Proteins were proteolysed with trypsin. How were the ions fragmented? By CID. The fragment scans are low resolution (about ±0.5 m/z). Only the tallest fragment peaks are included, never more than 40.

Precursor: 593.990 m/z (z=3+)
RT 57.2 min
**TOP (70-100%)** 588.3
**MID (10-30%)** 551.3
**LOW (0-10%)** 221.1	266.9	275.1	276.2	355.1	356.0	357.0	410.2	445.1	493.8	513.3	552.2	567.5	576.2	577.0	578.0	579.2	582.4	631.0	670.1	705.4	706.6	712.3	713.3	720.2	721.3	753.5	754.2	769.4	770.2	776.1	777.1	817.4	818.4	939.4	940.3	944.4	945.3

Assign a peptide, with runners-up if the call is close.
EIKFEFPAVDTLDKK - very high, 99%

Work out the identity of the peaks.
588.3: p-H2O(3+); 551.3: y14(3+); 275.1: y2; 753.5: b13(2+); 567.5: y10(2+); 705.4: y12(2+); 818.4: y7; 493.8: y9(2+); 769.4: y13(2+)

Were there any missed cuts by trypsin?
2 (after K3 and K14).

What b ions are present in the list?
b13.

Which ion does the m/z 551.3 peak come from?
mz=551.3; ion=y14(3+); description=the last 14 residues (IKFEFPAVDTLDKK), charge 3+